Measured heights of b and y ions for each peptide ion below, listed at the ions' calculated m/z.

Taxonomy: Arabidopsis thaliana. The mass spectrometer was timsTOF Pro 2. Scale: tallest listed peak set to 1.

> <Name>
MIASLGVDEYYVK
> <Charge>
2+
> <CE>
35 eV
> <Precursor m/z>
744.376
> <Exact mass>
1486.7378
# mass/charge INTENSITY annotation
403.201 0.43 b4+
516.285 0.69 b5+
572.308 0.91 y4+
701.350 0.48 y5+
816.377 0.53 y6+
915.446 0.48 y7+
972.467 1.00 y8+
1085.551 0.17 y9+
1172.583 0.48 y10+
1243.620 0.17 y11+
END

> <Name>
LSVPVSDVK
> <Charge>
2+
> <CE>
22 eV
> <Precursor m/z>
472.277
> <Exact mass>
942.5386
# mass/charge INTENSITY annotation
448.240 0.45 y4+
547.309 0.36 y5+
644.361 1.00 y6+
743.430 0.41 y7+
830.462 0.37 y8+
END

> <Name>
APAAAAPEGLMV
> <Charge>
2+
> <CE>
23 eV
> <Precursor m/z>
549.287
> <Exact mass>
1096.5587
# mass/charge INTENSITY annotation
382.208 0.17 b5+
453.246 0.36 b6+
645.328 0.29 y6+
679.341 0.20 b8+
736.362 0.25 b9+
849.446 1.00 b10+
980.487 0.49 b11+
END

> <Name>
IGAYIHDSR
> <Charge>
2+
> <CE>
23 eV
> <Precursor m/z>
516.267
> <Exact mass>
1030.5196
# mass/charge INTENSITY annotation
377.178 1.00 y3+
514.237 0.67 y4+
518.297 0.32 b5+
627.321 0.57 y5+
770.383 0.38 b7+
790.384 0.39 y6+
861.421 0.65 y7+
918.443 0.40 y8+
END

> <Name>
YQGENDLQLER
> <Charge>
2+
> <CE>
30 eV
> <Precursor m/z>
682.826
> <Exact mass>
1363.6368
# mass/charge INTENSITY annotation
292.129 0.41 b2+
349.151 1.00 b3+
478.193 0.42 b4+
545.304 0.52 y4+
592.236 0.17 b5+
658.388 0.64 y5+
773.415 0.42 y6+
820.347 0.58 b7+
887.458 0.51 y7+
1016.501 0.14 y8+
1073.522 0.47 y9+
END

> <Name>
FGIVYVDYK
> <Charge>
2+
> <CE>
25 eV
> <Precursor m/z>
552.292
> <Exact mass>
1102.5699
# mass/charge INTENSITY annotation
425.203 1.00 y3+
524.271 0.71 y4+
687.335 0.63 y5+
786.403 0.47 y6+
794.408 0.06 b7+
899.487 0.86 y7+
956.509 0.55 y8+
END

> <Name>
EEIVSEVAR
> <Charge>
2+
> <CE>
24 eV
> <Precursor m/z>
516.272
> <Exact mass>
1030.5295
# mass/charge INTENSITY annotation
259.092 0.77 b2+
372.177 0.83 b3+
474.267 0.79 y4+
561.299 0.98 y5+
660.367 0.75 y6+
773.452 0.83 y7+
857.425 1.00 b8+
902.494 0.27 y8+
END

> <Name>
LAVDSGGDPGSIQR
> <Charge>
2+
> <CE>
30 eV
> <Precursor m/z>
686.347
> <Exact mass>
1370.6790
# mass/charge INTENSITY annotation
399.224 0.44 b4+
543.277 0.34 b6+
560.315 0.11 y5+
657.368 1.00 y6+
715.326 0.23 b8+
886.438 0.29 y9+
973.470 0.05 y10+
1088.497 0.38 y11+
1187.565 0.35 y12+
END

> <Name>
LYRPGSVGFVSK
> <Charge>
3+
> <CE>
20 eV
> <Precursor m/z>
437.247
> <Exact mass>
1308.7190
# mass/charge INTENSITY annotation
439.243 0.29 y9++
517.293 0.41 y10++
537.303 0.15 y5+
587.330 0.20 b5+
598.825 1.00 y11++
674.362 0.35 b6+
830.452 0.23 b8+
END

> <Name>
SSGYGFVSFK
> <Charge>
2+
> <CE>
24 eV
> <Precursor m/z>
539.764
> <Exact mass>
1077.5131
# mass/charge INTENSITY annotation
627.350 0.50 y5+
684.372 1.00 y6+
847.435 0.69 y7+
904.456 0.75 y8+
991.488 0.96 y9+
END

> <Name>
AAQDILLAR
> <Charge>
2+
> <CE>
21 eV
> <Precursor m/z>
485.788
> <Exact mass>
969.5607
# mass/charge INTENSITY annotation
246.156 0.72 y2+
359.240 0.45 y3+
386.167 0.57 b4+
472.324 1.00 y4+
499.251 0.66 b5+
700.435 0.40 y6+
828.494 0.98 y7+
END